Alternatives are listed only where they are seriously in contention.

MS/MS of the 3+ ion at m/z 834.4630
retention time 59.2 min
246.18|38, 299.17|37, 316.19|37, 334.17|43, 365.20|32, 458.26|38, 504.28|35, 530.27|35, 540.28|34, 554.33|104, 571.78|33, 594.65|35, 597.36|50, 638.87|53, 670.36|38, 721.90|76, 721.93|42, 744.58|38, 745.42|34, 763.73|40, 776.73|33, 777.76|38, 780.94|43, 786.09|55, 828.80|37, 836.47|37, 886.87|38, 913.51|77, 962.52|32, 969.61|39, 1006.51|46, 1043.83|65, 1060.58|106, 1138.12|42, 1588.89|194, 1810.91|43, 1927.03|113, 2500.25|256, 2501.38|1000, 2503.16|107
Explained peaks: 504.28 = y5+, 745.42 = y7+ +LQ, 913.51 = y9+ +PA, 1060.58 = y10+ +F, 1927.03 = y18+, 334.17 = b3+ +IGY, 969.61 = b9+, 597.36 = b11++ +HS, 1588.89 = b14+ +TFF, 638.87 = b12-H2O++, 2501.38 = parent+, 299.17 = internal-LQG
Best match: IGYLKPALLHSTFFPALQGAQTK [0.90]
Theoretical neutral mass: 2500.3842 Da
Share of listed intensity explained: 54%
Bond coverage: 8 of 22
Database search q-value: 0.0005
Observed mass: 2500.367 Da

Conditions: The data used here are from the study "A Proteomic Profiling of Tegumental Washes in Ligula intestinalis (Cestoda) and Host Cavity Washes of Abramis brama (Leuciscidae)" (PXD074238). Sample conditions: extract: PBS wash with protease inhibitors. Digestion protease: trypsin. The mass spectrometer was timsTOF Pro.